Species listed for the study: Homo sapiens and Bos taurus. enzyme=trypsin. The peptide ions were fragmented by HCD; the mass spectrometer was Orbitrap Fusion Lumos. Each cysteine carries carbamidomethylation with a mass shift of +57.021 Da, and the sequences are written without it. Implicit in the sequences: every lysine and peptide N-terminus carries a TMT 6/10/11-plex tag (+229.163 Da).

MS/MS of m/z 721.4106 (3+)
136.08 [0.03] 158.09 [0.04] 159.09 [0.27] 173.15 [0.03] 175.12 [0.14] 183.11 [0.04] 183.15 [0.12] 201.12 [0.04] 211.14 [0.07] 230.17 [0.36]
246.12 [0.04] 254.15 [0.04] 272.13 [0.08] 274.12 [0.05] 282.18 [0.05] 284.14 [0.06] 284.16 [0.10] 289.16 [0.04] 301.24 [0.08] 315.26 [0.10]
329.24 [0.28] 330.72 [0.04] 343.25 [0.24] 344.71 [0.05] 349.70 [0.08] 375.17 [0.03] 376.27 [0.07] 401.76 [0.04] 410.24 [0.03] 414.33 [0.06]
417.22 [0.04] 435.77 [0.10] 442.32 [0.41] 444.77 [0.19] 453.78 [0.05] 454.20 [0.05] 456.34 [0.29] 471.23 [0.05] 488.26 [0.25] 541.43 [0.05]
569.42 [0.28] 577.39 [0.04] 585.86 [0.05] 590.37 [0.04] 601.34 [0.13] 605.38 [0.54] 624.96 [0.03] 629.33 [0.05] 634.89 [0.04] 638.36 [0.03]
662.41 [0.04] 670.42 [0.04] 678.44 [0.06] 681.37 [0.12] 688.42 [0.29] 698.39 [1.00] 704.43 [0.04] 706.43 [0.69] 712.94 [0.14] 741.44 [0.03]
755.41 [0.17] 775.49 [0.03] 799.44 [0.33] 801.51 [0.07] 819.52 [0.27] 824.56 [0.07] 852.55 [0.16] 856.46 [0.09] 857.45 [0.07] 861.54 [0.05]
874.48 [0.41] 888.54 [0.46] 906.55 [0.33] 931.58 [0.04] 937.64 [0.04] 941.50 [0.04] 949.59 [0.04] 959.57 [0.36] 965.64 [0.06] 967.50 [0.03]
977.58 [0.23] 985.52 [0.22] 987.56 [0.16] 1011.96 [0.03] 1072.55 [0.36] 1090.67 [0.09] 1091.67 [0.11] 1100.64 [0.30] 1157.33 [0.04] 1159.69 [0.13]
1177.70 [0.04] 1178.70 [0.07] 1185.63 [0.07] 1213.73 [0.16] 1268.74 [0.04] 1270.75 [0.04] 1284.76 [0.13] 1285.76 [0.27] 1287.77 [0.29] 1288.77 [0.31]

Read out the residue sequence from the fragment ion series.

The precursor sits at m/z 721.4106 with charge 3+, so the neutral mass is 2161.210 Da.

The y series goes from the C-terminus, and its starting value is water plus a proton (19.018):
y1 175.12: +156.10 = R
y2 289.16: +114.04 = N
y3 417.22: +128.06 = Q
y4 488.26: +71.04 = A
y5 601.34: +113.08 = L/I
y6 698.39: +97.05 = P
y7 799.44: +101.05 = T
y8 985.52: +186.08 = W
y9 1072.55: +87.03 = S
y10 1185.63: +113.08 = L/I
From the end of the y ladder to the whole peptide (MH+): 976.59 = an unresolved gap

b ladder (N-terminus first), start = proton (1.007):
b1 329.24: +328.23 = V with the terminal +229.16
b2 442.32: +113.08 = L/I
b3 605.38: +163.06 = Y
b4 706.43: +101.05 = T
b5 819.52: +113.09 = L/I
b6 906.55: +87.03 = S
b7 977.58: +71.03 = A
b8 1090.67: +113.09 = L/I
b9 1177.70: +87.03 = S

Peptide: VIYTLSALSWTPIAQNR | calculated mass: 2161.210 Da. These steps cannot tell L from I.

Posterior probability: 0.99
Identified fragments:
698.39	y6
706.43	b4
605.38	b3
888.54	b6-H2O
442.32	b2
230.17	whole tag
959.57	b7-H2O
1072.55	y9
799.44	y7
906.55	b6
688.42	b4-H2O
329.24	b1
159.09	imm W
819.52	b5
488.26	y4
977.58	b7
985.52	y8
175.12	y1
1159.69	b9-H2O
601.34	y5
183.15	int. PI-CO
681.37	y6-NH3
1091.67	b8+i
1090.67	b8
349.70	y6^2
272.13	y2-NH3
301.24	a1
801.51	b5-H2O
1185.63	y10
211.14	int. PI
678.44	a4
414.33	a2
274.12	int. SW
471.23	y4-NH3
282.18	int. PIA
289.16	y2
201.12	int. LS
949.59	a7
158.09	y1-NH3
417.22	y3
1177.70	b9
183.11	int. LS-H2O
246.12	int. SW-CO
577.39	a3
967.50	y8-H2O
375.17	int. SWT
136.08	imm Y
410.24	int. PIAQ